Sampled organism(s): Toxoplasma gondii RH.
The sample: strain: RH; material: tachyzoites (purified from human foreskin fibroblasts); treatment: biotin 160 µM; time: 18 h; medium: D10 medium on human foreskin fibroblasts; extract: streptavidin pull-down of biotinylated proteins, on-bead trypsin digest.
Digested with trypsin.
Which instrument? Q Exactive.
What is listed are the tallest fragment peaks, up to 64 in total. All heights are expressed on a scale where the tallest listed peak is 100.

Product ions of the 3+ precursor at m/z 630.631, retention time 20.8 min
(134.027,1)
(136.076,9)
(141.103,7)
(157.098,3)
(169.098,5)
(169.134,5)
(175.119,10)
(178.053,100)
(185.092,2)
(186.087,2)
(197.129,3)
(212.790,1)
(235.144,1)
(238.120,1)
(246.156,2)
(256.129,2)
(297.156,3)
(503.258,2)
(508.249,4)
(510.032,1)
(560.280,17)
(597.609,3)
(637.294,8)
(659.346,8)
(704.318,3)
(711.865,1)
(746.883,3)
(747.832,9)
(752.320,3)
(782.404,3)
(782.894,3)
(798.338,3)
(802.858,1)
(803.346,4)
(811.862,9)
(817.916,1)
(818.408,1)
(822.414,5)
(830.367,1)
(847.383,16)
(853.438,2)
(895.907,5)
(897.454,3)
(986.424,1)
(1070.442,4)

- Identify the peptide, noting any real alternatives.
  VPAQSQGRGEQDEGFER
Est. probability: 0.99
Alternatives: none in contention

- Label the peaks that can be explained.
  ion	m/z
a2	169.134
y1	175.119
b2	197.129
int. PAQ	297.156
y4	508.249
y16(3+)	597.609
y5	637.294
y12(2+)	704.318
y13(2+)	747.832
y6	752.320
y14-H2O(2+)	802.858
y14-NH3(2+)	803.346
y14(2+)	811.862
y15(2+)	847.383
y16(2+)	895.907